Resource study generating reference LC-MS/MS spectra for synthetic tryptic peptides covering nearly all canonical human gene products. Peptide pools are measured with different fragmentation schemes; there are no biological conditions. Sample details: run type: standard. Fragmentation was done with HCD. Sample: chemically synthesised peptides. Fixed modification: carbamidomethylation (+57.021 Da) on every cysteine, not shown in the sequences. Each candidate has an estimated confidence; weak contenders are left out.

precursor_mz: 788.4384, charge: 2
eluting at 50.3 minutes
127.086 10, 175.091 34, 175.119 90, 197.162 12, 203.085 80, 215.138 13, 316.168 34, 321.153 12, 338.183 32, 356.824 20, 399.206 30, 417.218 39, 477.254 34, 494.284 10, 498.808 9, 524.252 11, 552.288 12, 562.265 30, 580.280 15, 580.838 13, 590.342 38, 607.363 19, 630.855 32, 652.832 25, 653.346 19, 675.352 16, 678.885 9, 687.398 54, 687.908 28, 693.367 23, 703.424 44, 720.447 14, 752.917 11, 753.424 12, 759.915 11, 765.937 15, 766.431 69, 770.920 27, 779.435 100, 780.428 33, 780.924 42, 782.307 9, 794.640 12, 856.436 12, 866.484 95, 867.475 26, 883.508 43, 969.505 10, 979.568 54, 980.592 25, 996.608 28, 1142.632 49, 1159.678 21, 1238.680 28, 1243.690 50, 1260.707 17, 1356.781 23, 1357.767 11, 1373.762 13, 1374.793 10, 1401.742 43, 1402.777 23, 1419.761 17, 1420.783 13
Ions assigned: a2 = 175.091, y1 = 175.119, b2 = 203.085, int. LT = 215.138, b3 = 316.168, y2-17 = 321.153, y2 = 338.183, b4-18 = 399.206, b4 = 417.218, y3-17 = 477.254, y3 = 494.284, y7^2+ = 498.808, a5 = 552.288, b5-18 = 562.265, b5 = 580.280, y4-17 = 590.342, y4 = 607.363, y9^2+ = 630.855, b6-18 = 675.352, y10-17^2+ = 678.885, y10^2+ = 687.398, b6 = 693.367, y5-17 = 703.424, y5 = 720.447, y11^2+ = 752.917, y11^2+ 13C = 753.424, parent-18^2+ = 779.435, b7 = 856.436, y6-17 = 866.484, y6 = 883.508, b8 = 969.505, y7-17 = 979.568, y7 = 996.608, y8-17 = 1142.632, y8 = 1159.678, b10 = 1238.680, y9-17 = 1243.690, y9 = 1260.707, y10-17 = 1356.781, a11 = 1373.762, b11 = 1401.742
Sequence: AMLTYLYLLRYR [firm]
Modified residues: none
Precursor mass error: -1.3 ppm
Explained intensity: 74%
Measured neutral mass: 1574.862 Da
Stretches of unproven order: none